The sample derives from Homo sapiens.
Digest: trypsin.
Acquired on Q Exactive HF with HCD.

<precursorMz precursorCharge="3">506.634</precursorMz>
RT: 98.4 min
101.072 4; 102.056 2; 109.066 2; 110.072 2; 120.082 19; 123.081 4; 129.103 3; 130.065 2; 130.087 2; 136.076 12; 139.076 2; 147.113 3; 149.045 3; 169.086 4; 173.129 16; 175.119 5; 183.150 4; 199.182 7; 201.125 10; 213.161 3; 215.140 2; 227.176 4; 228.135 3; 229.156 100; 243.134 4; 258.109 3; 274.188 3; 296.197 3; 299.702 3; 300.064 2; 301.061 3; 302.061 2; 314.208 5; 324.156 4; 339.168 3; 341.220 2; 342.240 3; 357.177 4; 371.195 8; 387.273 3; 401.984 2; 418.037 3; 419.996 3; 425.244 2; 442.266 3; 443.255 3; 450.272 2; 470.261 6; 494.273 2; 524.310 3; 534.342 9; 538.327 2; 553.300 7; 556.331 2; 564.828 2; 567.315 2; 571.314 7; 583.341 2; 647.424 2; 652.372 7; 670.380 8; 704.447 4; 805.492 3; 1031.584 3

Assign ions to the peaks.
175.119 = y1 +R, 274.188 = y2 +V, 387.273 = y3 +L, 534.342 = y4 +F, 647.424 = y5 +L, 704.447 = y6 +G, 805.492 = y7 +T, 1031.584 = y9 +PE, 564.828 = y10++ +P, 227.176 = b2 +LL, 199.182 = a2, 324.156 = int PPE, 102.056 = immonium E, 120.082 = immonium F, 136.076 = immonium Y

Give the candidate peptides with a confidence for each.
LLYPPETGLFLVR
Match probability: 0.99

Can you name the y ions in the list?
y1, y2, y3, y4, y5, y6, y7, y9 and y10.

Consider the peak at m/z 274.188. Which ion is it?
You are looking at y2 at m/z 274.188, which corresponds to the last 2 residues (VR), charge 1+.

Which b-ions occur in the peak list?
b2.

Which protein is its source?
Tyrosine-protein kinase CSK (CSK, P41240), residues 95 to 107.